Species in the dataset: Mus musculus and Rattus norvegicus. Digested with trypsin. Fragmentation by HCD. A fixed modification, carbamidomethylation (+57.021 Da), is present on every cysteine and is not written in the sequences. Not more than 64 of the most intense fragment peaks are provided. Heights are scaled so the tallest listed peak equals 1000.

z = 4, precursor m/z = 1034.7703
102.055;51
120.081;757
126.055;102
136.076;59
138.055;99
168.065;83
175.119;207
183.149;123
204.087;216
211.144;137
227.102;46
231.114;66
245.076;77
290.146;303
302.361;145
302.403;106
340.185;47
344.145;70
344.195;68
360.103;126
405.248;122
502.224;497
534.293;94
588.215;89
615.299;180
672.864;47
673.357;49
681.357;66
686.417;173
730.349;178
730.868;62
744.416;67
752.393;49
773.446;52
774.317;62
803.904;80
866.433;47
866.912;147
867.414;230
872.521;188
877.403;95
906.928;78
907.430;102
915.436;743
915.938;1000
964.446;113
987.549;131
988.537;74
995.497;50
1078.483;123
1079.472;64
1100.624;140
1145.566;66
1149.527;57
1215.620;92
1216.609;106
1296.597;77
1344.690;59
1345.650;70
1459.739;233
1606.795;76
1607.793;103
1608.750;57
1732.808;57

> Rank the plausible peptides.
1. IPPPPLASVDLDEDFLFTEPLPPPLEFANSFDIPDDR | very strong

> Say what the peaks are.
102.055: imm. E
120.081: imm. F
175.119: y1
183.149: a2
211.144: b2
227.102: internal EP
245.076: internal DE
290.146: y2
340.185: internal EPL
344.145: internal DLD
360.103: internal DED
405.248: b4
502.224: y4
534.293: internal PPPLE
615.299: y5
681.357: internal PPPLEF
686.417: b7
730.349: y6
773.446: b8
866.912: y15²⁺
867.414: y15²⁺ iso1
872.521: b9
877.403: y7
906.928: y16-NH3²⁺
907.430: y16-NH3²⁺ iso1
915.436: y16²⁺
915.938: y16²⁺ iso1
964.446: y8
987.549: b10
988.537: b10 iso1
1078.483: y9
1079.472: y9 iso1
1100.624: b11
1149.527: y10
1296.597: y11
1344.690: b13
1459.739: b14
1606.795: b15
1607.793: b15 iso1
1732.808: y15

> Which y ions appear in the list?
y1, y2, y4, y5, y6, y7, y8, y9, y10, y11, y15 and y16.

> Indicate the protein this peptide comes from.
SH3 and multiple ankyrin repeat domains protein 2 (Shank2, Q80Z38, Mus musculus), residues 1016 to 1052 (shared; other genes: 2).

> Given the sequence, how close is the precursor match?
Calculated m/z 1034.7661 implies an error of +4.0 ppm.